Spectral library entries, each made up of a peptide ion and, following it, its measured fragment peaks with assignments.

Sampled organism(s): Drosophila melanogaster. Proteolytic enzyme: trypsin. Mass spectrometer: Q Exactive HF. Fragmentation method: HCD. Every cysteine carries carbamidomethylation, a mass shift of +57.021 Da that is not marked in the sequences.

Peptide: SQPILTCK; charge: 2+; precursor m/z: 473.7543
70.062 5
70.066 35 imm(P)
70.092 4
72.081 13
84.045 10 imm(Q-NH3)
84.081 25 imm(K-NH3)
86.097 58 imm(L/I)
95.445 3
101.071 6 imm(Q)
102.055 4
102.092 11
105.066 100
110.072 5
120.081 4
126.287 3
129.102 24 y(1)-H2O
130.086 6 y(1)-NH3
133.043 11 imm(C(cam))
136.076 6
147.113 23 y(1)
157.134 6
164.035 11
164.754 3
171.077 4
173.056 5
173.093 3
175.119 13
176.049 3
181.060 44
183.149 44 internal-PI-CO
188.103 4 a(2)
198.087 4 b(2)-H2O
199.072 13 b(2)-NH3
199.180 4
201.087 4
204.043 3
211.144 23 internal-PI
216.098 60 b(2)
271.178 4
274.425 3
288.203 95
302.098 6
302.759 6
307.144 28 y(2)
310.176 5
317.222 3
324.228 11 internal-PIL
328.129 12
366.210 27 y(6) 2+
373.129 3
408.190 35 y(3)
414.243 3
416.297 6
425.275 10 internal-PILT
457.210 15
503.265 5 y(4)-H2O
521.276 41 y(4)
531.328 5
585.302 4
606.321 4
634.359 12 y(5)
713.418 4
731.411 57 y(6)
745.428 5
Certainty: 0.99